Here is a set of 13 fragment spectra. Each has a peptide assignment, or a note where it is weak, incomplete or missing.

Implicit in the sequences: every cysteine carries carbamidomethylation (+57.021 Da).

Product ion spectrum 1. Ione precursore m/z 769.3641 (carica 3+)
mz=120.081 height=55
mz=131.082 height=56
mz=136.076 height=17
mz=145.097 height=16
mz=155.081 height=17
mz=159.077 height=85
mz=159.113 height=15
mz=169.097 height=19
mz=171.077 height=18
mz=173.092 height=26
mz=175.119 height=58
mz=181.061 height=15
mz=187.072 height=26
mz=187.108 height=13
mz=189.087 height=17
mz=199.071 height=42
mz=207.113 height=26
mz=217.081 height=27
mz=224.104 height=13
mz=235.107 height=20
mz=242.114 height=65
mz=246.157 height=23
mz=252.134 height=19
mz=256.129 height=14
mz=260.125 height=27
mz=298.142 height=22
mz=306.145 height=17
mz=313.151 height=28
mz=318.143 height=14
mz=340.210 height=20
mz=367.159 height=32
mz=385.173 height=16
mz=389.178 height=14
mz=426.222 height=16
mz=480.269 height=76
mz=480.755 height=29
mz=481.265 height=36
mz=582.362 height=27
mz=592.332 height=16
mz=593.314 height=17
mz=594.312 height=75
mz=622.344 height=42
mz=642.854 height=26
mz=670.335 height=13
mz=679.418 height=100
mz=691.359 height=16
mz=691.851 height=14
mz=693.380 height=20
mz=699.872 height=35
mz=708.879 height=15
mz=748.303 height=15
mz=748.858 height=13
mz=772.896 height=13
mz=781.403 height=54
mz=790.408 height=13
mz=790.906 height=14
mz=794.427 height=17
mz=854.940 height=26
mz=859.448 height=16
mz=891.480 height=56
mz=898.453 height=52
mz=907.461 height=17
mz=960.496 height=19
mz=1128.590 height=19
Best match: DAGS(+79.97)GSLPRT(+79.97)PTDLVPPGPALK
Estimated confidence: very low
Not ruled out: DAGSGS(+79.97)LPRT(+79.97)PTDLVPPGPALK [very low]; DAGSGSLPRT(+79.97)PT(+79.97)DLVPPGPALK [very low]; DAGS(+79.97)GS(+79.97)LPRTPTDLVPPGPALK [very low]
The doubt is over which residue is modified.
Measured neutral mass: 2305.070 Da
Ion assignments for the leading candidate:
y6 582.362
y7 679.418
y7++ 340.210
b2 187.072
a2 159.077

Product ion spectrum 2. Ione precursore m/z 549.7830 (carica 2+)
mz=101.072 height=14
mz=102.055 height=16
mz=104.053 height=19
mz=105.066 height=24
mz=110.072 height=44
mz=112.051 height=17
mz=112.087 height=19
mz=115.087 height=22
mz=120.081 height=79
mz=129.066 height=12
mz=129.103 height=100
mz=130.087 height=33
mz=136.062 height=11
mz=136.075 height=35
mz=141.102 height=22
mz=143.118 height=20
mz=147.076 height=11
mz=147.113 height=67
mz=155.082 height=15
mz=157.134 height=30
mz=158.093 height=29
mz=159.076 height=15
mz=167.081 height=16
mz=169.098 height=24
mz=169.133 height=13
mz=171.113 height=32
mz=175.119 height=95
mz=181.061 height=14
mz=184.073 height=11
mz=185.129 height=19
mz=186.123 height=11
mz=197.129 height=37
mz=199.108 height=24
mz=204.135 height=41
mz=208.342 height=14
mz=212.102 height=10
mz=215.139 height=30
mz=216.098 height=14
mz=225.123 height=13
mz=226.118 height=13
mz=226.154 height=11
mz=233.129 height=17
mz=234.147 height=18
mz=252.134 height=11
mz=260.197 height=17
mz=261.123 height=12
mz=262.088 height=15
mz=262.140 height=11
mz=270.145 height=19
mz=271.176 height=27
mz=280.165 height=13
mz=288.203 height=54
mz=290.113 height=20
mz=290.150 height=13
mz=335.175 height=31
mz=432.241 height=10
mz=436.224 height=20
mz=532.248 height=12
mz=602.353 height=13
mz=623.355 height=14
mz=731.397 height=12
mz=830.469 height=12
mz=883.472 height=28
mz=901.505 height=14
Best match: SQPYFISTR
Estimated confidence: fairly high
Not ruled out: none found
Elemental formula: C50H75N13O15
Theoretical neutral mass: 1097.5506 Da
Error: +0.8 ppm
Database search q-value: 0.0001
Organism: Neurospora crassa
Measured neutral mass: 1097.551 Da
Ion assignments:
y1 175.119
y5 623.355
y7 883.472
b2 216.098
y1-NH3 158.093
Imm-Q 101.072
Imm-R-NH3 112.087
Imm-F 120.081
Imm-Y 136.075

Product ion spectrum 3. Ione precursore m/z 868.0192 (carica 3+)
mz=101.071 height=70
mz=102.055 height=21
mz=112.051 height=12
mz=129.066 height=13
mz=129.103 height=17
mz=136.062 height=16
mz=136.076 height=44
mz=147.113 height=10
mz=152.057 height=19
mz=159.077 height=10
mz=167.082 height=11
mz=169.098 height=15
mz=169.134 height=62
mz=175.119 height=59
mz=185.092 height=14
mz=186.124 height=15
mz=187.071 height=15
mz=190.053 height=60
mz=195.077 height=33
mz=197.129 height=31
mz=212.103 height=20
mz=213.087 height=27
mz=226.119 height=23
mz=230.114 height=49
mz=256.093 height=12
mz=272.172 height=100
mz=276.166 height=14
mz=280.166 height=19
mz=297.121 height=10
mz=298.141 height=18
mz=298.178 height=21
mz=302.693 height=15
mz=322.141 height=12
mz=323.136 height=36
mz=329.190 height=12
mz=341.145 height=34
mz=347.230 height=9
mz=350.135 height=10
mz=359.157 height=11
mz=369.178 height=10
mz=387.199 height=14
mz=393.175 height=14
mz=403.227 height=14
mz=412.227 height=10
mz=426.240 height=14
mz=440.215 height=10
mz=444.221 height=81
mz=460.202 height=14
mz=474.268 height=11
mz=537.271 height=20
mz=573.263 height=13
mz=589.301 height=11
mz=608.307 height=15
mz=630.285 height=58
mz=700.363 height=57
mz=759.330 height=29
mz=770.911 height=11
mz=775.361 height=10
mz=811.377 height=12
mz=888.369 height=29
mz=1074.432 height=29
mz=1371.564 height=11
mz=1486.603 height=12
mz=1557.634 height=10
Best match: ETQPVTQYADVS(+79.97)EGEEEGEGPDR
Estimated confidence: fairly high
Not ruled out: none found
Elemental formula: C103H157N28O49P
Theoretical neutral mass: 2601.0392 Da
Error: -1.3 ppm
Organism: Neurospora crassa
Measured neutral mass: 2601.036 Da
Ion assignments:
y1 175.119
y3 387.199
y4 444.221
y5 573.263
y6 630.285
y7 759.330
y8 888.369
y10 1074.432
b3 359.157
y13-H3PO4 1371.564
y14-H3PO4 1486.603
y15-H3PO4 1557.634
b2-H2O 213.087
b3-H2O 341.145
b5-H2O 537.271
a1 102.055
int PVT-H2O 280.166
int PVT 298.178
int YAD 350.135
int TQY 393.175
int PVTQY 589.301
Imm-Q 101.071
Imm-Y 136.076

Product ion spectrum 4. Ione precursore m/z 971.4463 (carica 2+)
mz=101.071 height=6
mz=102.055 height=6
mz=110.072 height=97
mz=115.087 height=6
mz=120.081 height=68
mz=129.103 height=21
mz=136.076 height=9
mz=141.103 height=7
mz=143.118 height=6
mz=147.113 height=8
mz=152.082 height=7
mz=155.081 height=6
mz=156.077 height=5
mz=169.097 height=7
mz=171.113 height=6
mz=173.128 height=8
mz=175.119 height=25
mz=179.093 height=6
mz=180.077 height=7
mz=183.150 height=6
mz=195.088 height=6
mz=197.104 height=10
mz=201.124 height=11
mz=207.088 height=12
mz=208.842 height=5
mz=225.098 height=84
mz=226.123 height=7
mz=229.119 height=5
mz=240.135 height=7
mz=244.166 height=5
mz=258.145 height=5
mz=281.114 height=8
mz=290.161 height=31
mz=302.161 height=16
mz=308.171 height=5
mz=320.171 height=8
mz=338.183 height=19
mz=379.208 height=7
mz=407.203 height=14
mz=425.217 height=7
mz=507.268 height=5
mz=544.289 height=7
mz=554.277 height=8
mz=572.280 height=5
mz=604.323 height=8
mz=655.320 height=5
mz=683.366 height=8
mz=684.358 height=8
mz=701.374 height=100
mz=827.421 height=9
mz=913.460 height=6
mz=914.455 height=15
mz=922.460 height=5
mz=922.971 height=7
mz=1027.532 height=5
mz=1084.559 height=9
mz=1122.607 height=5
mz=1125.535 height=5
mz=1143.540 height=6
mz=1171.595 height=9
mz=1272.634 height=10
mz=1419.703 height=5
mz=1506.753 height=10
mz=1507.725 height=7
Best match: HSISFTSGLSGS(+79.97)PPGAGFR
Estimated confidence: fairly high
Not ruled out: none found
Elemental formula: C82H125N24O29P
Theoretical neutral mass: 1940.8782 Da
Error: -0.1 ppm
Organism: Neurospora crassa
Measured neutral mass: 1940.878 Da
Ion assignments:
y1 175.119
y3 379.208
y5 507.268
y6 604.323
y7 701.374
b2 225.098
b3 338.183
b4 425.217
b5 572.280
y9-H3PO4 827.421
y10-H3PO4 914.455
y11-H3PO4 1027.532
y12-H3PO4 1084.559
y13-H3PO4 1171.595
y14-H3PO4 1272.634
y15-H3PO4 1419.703
y16-H3PO4 1506.753
b2-H2O 207.088
b3-H2O 320.171
b4-H2O 407.203
b5-H2O 554.277
b6-H2O 655.320
b12-H3PO4 1143.540
a2 197.104
a5 544.289
precursor-H3PO4++ 922.460
int GL-CO 143.118
int PG 155.081
int GL 171.113
int SI-CO 173.128
int SI 201.124
int SGL-H2O 240.135
int SGL 258.145
Imm-H 110.072
Imm-F 120.081

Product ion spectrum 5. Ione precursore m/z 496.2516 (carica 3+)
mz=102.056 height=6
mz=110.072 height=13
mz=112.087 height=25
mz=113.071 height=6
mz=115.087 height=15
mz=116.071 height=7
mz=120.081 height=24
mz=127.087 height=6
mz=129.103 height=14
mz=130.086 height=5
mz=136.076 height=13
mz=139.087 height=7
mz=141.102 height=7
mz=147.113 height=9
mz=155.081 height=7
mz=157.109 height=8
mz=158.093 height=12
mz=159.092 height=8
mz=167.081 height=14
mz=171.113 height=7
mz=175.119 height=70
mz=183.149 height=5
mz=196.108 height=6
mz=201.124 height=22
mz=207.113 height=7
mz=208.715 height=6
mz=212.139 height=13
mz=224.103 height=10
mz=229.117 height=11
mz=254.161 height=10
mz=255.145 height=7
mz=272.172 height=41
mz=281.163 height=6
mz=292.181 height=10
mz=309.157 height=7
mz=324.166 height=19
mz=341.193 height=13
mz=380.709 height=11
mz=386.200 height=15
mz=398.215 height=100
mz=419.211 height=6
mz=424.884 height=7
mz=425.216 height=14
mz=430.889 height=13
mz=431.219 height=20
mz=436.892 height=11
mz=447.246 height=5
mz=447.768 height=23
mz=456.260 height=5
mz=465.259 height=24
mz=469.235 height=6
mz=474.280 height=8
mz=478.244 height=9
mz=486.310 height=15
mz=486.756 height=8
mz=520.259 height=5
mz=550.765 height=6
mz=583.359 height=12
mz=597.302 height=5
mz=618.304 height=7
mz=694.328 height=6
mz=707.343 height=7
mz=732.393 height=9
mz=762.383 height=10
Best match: RPEPGTS(+79.97)VPPITR
Estimated confidence: low
Not ruled out: RPEPGT(+79.97)SVPPITR [low]
The doubt is over which residue is modified.
Organism: Neurospora crassa
Measured neutral mass: 1485.733 Da
Ion assignments for the leading candidate:
y1 175.119
y4 486.310
y5 583.359
y5++ 292.181
y7++ 425.216
b2 254.161
y1-H2O 157.109
y1-NH3 158.093
b5-NH3 520.259
b7-H3PO4 707.343
Imm-E 102.056
Imm-R-NH3 112.087

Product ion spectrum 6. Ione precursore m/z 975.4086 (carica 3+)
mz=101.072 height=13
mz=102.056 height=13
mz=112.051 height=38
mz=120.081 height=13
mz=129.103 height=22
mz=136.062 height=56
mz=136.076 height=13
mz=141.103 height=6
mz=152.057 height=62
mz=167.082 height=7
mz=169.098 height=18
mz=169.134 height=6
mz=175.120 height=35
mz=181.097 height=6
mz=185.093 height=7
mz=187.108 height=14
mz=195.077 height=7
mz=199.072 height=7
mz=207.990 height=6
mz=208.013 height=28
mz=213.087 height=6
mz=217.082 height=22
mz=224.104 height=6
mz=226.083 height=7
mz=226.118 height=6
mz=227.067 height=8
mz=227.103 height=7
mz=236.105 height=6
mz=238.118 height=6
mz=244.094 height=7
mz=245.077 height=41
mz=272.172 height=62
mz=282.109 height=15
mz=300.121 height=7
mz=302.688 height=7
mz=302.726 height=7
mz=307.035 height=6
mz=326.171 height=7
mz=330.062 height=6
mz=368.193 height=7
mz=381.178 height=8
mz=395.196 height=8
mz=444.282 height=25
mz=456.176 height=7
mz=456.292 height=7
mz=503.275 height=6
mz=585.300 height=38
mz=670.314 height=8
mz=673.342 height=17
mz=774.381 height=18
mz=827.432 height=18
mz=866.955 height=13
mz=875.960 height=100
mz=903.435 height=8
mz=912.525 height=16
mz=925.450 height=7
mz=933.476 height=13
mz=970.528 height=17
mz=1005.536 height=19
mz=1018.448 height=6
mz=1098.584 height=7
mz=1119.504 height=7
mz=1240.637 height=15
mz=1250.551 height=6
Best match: VGAGT(+79.97)PVTSDAVSDAS(+79.97)VMTDETGGQQQR
Estimated confidence: very low
Not ruled out: VGAGT(+79.97)PVTSDAVS(+79.97)DASVMTDETGGQQQR [very low]; VGAGT(+79.97)PVTS(+79.97)DAVSDASVMTDETGGQQQR [very low]; VGAGTPVTSDAVS(+79.97)DAS(+79.97)VMTDETGGQQQR [very low]
The doubt is over which residue is modified.
Measured neutral mass: 2923.204 Da
Ion assignments for the leading candidate:
y1 175.120
y6 673.342
y7 774.381
y8 903.435
y9 1018.448
y10 1119.504
y11 1250.551
b5-H3PO4 368.193
a2 129.103
Imm-Q 101.072
Imm-E 102.056

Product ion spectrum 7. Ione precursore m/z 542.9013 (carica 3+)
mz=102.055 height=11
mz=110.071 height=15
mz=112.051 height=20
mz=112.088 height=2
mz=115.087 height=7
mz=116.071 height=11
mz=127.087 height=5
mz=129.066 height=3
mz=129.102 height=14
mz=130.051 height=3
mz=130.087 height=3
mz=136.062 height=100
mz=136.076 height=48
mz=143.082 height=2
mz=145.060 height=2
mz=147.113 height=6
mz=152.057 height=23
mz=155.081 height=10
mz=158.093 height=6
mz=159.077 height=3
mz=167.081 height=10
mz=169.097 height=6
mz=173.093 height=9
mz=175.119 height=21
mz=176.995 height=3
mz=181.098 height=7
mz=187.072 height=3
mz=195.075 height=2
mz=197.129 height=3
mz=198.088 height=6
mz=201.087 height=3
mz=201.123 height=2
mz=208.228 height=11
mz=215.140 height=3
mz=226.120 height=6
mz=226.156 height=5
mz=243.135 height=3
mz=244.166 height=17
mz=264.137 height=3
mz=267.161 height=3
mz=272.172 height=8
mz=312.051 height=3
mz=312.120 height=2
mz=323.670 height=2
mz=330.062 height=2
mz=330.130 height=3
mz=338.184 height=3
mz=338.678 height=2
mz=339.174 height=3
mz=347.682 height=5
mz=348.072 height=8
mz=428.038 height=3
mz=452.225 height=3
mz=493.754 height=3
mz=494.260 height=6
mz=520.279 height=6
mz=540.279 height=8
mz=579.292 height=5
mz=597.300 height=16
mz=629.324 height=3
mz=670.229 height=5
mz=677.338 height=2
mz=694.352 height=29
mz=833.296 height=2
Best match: LEAEEAGEASGSAT(+79.97)PK
Estimated confidence: low
Not ruled out: LEAEEAGEAS(+79.97)GSATPK [very low]; LEAEEAGEASGS(+79.97)ATPK [very low]
The doubt is over which residue is modified.
Organism: Neurospora crassa
Measured neutral mass: 1625.682 Da
Ion assignments for the leading candidate:
y1 147.113
y2 244.166
b2 243.135
y1-H2O 129.102
y1-NH3 130.087
y2-H2O 226.156
y6-NH3++ 312.120
y7-H3PO4 629.324
a2 215.140
Imm-E 102.055

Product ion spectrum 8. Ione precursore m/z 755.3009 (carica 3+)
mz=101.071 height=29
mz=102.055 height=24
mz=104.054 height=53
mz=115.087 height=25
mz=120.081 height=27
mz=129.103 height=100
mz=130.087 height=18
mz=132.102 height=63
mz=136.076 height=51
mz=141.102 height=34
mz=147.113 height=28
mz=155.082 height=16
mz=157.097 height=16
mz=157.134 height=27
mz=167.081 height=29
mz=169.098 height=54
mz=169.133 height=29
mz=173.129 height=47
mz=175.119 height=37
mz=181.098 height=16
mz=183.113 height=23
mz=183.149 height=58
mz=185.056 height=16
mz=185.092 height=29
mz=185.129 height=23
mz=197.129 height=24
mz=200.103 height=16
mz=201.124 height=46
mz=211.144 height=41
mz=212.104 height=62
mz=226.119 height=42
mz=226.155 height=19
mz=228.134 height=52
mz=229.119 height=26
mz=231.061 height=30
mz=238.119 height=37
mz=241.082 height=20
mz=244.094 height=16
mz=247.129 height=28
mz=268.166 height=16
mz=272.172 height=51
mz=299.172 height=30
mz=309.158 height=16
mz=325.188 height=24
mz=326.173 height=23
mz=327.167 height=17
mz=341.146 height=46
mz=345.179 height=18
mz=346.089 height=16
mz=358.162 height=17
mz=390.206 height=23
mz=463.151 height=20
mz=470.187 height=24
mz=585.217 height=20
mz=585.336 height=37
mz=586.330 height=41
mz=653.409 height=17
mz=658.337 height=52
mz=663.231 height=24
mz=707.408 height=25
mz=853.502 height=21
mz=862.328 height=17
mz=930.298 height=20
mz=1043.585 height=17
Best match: AEM(+15.99)DEAAQMPLPNEEDDDDL
Estimated confidence: fairly high
Not ruled out: none found
Elemental formula: C90H138N22O42S2
Theoretical neutral mass: 2262.8780 Da
Error: +1.2 ppm
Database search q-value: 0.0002
Organism: Neurospora crassa
Measured neutral mass: 2262.881 Da
Ion assignments:
y1 132.102
y2 247.129
b4 463.151
b6 663.231
b8 862.328
y2-H2O 229.119
Imm-Q 101.071
Imm-E 102.055
Imm-M 104.054

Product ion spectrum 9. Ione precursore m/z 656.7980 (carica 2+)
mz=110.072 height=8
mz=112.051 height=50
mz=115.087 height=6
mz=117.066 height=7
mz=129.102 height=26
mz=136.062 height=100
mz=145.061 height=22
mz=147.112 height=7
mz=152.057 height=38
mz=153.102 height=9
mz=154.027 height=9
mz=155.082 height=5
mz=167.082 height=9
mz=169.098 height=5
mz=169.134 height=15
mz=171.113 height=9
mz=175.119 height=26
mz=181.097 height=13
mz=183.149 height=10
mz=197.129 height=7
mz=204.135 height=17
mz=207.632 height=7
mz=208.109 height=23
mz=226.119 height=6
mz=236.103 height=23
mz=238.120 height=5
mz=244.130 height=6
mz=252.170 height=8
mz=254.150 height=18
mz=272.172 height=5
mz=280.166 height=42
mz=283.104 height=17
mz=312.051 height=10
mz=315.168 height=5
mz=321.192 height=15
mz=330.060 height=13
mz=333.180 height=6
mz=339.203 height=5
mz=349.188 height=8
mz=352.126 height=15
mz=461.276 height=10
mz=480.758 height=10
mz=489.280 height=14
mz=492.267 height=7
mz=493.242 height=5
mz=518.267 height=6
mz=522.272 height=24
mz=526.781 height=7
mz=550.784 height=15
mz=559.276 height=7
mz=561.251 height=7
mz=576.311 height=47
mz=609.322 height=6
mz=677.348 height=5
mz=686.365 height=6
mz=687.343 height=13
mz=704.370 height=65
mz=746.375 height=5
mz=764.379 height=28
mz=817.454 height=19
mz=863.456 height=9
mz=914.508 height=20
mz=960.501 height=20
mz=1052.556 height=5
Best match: SGSS(+79.97)PIQSSNLR
Estimated confidence: fairly high
Not ruled out: none found
Elemental formula: C49H86N17O23P
Theoretical neutral mass: 1311.5820 Da
Error: -0.4 ppm
Organism: Neurospora crassa
Measured neutral mass: 1311.581 Da
Ion assignments:
y1 175.119
y4 489.280
y5 576.311
y6 704.370
y7 817.454
y8 914.508
b2 145.061
y6-H2O 686.365
y6-NH3 687.343
y9-H3PO4++ 492.267
a2 117.066
int SNL 315.168
int PIQ 339.203

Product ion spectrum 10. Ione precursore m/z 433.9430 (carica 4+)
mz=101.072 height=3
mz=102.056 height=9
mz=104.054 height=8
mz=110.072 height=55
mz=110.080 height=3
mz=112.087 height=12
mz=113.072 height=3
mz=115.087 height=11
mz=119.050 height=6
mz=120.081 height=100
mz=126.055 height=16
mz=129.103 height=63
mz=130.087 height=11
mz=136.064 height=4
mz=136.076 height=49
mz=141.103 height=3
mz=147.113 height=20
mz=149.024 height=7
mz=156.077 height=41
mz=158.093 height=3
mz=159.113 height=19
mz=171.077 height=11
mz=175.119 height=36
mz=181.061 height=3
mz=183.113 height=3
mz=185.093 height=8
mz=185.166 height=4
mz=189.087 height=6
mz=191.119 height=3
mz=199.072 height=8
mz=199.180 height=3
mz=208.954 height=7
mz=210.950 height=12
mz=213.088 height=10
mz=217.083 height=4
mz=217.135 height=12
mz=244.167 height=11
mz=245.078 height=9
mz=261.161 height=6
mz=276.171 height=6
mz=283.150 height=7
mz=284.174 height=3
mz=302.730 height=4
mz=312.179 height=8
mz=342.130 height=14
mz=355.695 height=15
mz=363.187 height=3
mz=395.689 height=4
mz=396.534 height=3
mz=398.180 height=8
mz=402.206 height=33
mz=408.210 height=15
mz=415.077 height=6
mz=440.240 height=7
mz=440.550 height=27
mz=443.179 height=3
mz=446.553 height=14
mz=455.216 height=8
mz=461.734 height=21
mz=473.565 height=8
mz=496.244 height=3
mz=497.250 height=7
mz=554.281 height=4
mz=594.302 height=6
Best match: ESVDGRS(+79.97)PDRNHQR
Estimated confidence: fairly high
Not ruled out: ES(+79.97)VDGRSPDRNHQR [very low]
The doubt is over which residue is modified.
Elemental formula: C64H106N27O28P
Theoretical neutral mass: 1731.7438 Da
Error: -0.5 ppm
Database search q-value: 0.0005
Organism: Neurospora crassa
Measured neutral mass: 1731.743 Da
Ion assignments for the leading candidate:
y1 175.119
y3 440.240
y4 554.281
y5++ 355.695
y7++ 461.734
b2 217.083
y1-NH3 158.093
y8-H3PO4++ 496.244
b2-H2O 199.072
a1 102.056
a2 189.087
int RNH 408.210
Imm-Q 101.072
Imm-H 110.072
Imm-R-NH3 112.087

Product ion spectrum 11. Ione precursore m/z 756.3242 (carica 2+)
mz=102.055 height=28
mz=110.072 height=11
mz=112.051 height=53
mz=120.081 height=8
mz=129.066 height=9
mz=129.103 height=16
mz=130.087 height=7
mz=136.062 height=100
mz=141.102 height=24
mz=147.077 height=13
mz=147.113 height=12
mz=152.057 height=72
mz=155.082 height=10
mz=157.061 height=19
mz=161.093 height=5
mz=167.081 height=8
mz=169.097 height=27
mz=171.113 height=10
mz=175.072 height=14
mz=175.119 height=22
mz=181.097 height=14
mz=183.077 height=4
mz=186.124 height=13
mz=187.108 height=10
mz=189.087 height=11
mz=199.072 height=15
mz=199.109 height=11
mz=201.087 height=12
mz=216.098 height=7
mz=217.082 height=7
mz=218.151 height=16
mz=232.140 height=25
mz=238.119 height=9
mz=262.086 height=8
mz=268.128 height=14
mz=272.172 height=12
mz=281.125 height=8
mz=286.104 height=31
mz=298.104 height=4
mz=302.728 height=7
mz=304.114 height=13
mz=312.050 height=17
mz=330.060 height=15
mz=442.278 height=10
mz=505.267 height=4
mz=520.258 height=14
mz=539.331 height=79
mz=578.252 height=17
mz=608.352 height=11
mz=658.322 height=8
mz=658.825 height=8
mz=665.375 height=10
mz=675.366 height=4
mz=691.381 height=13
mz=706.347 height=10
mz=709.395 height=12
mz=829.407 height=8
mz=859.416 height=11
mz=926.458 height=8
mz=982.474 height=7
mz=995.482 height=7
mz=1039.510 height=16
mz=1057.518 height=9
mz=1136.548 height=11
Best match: SSEADNTTS(+79.97)PPIGR
Estimated confidence: fairly high
Not ruled out: none found
Elemental formula: C57H95N18O28P
Theoretical neutral mass: 1510.6301 Da
Error: +2.5 ppm
Organism: Neurospora crassa
Measured neutral mass: 1510.634 Da
Ion assignments:
y1 175.119
y2 232.140
y4 442.278
y5 539.331
b2 175.072
b3 304.114
y6-H3PO4 608.352
y7-H3PO4 709.395
y10-H3PO4 1039.510
y10-H3PO4++ 520.258
b2-H2O 157.061
b3-H2O 286.104
a2 147.077
Imm-E 102.055

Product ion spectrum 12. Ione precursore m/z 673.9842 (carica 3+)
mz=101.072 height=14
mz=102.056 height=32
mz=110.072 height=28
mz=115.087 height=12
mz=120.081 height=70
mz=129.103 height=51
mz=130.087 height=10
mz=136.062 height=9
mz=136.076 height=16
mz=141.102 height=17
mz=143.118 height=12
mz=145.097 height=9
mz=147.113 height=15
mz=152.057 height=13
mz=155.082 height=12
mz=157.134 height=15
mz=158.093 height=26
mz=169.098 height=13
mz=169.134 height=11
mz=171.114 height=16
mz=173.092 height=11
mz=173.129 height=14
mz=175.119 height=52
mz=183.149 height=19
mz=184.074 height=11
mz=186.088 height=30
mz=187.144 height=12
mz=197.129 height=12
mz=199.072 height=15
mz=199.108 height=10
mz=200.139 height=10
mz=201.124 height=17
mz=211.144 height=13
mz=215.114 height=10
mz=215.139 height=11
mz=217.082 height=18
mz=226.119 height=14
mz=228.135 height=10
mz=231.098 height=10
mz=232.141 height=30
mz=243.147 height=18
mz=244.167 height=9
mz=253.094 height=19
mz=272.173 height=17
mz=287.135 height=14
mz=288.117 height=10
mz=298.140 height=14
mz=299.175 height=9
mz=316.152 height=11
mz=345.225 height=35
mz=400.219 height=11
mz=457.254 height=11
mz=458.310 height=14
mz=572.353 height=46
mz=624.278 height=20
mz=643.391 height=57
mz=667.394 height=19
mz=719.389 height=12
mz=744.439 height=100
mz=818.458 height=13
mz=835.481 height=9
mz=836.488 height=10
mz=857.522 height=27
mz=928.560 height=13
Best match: NKS(+79.97)YDTSSEAITANIIGR
Estimated confidence: very low
Not ruled out: NKSYDTSS(+79.97)EAITANIIGR [very low]; NKSYDTS(+79.97)SEAITANIIGR [very low]; NKSYDT(+79.97)SSEAITANIIGR [very low]
The doubt is over which residue is modified.
Organism: Neurospora crassa
Measured neutral mass: 2018.931 Da
Ion assignments for the leading candidate:
y1 175.119
y2 232.141
y3 345.225
y4 458.310
y5 572.353
y6 643.391
y7 744.439
y8 857.522
y9 928.560
b2 243.147
y1-NH3 158.093
y2-NH3 215.114
b2-NH3 226.119
int TAN 287.135
int ANI 299.175
int ITAN 400.219
Imm-E 102.056
Imm-Y 136.076

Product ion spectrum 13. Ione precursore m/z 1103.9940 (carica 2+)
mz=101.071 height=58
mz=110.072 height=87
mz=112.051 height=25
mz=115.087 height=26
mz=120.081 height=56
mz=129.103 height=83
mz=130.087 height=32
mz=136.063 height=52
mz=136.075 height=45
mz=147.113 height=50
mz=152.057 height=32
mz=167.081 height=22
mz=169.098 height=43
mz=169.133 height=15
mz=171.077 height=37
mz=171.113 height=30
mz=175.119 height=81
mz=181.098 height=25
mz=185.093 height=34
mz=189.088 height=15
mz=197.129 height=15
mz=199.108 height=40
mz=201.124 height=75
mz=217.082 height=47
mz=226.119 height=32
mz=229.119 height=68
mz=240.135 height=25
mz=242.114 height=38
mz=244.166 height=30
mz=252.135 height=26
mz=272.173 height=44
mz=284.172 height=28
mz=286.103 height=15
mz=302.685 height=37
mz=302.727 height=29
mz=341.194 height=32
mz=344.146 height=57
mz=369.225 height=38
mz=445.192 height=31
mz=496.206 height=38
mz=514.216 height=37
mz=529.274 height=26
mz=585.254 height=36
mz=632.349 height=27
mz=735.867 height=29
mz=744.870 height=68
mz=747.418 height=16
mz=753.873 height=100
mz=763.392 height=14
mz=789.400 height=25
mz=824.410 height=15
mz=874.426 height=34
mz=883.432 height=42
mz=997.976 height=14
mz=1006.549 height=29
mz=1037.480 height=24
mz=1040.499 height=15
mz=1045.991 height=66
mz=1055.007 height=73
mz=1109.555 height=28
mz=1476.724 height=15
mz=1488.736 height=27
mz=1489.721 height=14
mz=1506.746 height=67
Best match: DLDTSAPSGGVGGGRPSS(+79.97)STGHK
Estimated confidence: low
Not ruled out: DLDTSAPSGGVGGGRPS(+79.97)SSTGHK [very low]
The doubt is over which residue is modified.
Measured neutral mass: 2205.973 Da
Ion assignments for the leading candidate:
y1 147.113
y2 284.172
y3 341.194
y5 529.274
b2 229.119
b3 344.146
b4 445.192
y1-H2O 129.103
y1-NH3 130.087
y12-H3PO4 1109.555
y17-H3PO4 1506.746
y17-H3PO4++ 753.873
y18-H3PO4++ 789.400
y20-H3PO4++ 883.432
y22-H2O++ 1037.480
b5-H2O 514.216
b6-H2O 585.254
a2 201.124
precursor-H3PO4++ 1055.007
int PSG 242.114
Imm-H 110.072

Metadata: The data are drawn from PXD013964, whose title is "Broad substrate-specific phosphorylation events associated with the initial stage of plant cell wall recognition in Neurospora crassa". Taxon: Neurospora crassa. The protease here was trypsin. Instrument used: Q Exactive.